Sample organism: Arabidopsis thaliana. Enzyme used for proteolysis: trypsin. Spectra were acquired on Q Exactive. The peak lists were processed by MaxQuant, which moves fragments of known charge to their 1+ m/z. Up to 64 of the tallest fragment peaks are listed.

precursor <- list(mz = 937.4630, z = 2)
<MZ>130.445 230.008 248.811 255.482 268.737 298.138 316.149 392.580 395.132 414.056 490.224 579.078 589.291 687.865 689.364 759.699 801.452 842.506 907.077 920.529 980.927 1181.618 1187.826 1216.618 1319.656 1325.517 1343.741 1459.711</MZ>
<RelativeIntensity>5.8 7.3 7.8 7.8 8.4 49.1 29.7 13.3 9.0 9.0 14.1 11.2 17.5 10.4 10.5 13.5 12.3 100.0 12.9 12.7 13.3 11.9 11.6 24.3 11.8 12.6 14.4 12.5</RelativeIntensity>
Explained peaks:
b(3)-H2O 298.138
b(3) 316.149
y(11) 1216.618
y(5) 589.291
y(4) 490.224
y(13) 1459.711
y(7) 801.452
Putative IDs:
  DSLVQDTNAELVVAEDR, 90%
Modifications: none | Molecular formula: C77H128N22O32 | Monoisotopic mass: 1872.9065 Da | Matched intensity: 34% | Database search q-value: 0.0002 | Precursor neutral mass: 1872.911 Da | Residues whose order the peaks leave open: D1-L3, Q5-D6, T7-E10, L11-V12, A14-R17